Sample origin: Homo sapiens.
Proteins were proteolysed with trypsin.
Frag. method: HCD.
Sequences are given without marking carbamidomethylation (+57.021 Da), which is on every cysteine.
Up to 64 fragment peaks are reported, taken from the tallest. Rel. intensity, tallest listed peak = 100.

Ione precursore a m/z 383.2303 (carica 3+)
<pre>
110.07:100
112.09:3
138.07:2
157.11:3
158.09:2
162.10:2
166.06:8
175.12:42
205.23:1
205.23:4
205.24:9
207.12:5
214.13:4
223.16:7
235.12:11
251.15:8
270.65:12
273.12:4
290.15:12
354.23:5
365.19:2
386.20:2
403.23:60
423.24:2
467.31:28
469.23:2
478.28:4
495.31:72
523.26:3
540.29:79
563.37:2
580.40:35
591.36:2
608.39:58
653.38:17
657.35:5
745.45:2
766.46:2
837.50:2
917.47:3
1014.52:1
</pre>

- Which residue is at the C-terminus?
  Arginine, R.

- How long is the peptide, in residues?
  10 residues.

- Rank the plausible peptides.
  RGPALLHIDR - 99%

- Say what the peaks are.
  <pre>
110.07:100 Imm-H
112.09:3 Imm-R-17
138.07:2 ?
157.11:3 y1-18
158.09:2 y1-17
162.10:2 ?
166.06:8 ?
175.12:42 y1
205.23:1 ?
205.23:4 ?
205.24:9 ?
207.12:5 ?
214.13:4 b2
223.16:7 internal-LH-28
235.12:11 ?
251.15:8 internal-LH
270.65:12 y4(2+)
273.12:4 y2-17
290.15:12 y2
354.23:5 ?
365.19:2 b4-17
386.20:2 y3-17
403.23:60 y3
423.24:2 ?
467.31:28 a5
469.23:2 ?
478.28:4 b5-17
495.31:72 b5
523.26:3 y4-17
540.29:79 y4
563.37:2 ?
580.40:35 a6
591.36:2 b6-17
608.39:58 b6
653.38:17 y5
657.35:5 ?
745.45:2 b7
766.46:2 y6
837.50:2 y7
917.47:3 ?
1014.52:1 ?
</pre>

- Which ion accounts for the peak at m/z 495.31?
  That peak, m/z 495.31, is b5: the first 5 residues (RGPAL), charge 1+.

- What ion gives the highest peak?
  That peak, m/z 110.07, is Imm-H: the immonium ion of histidine.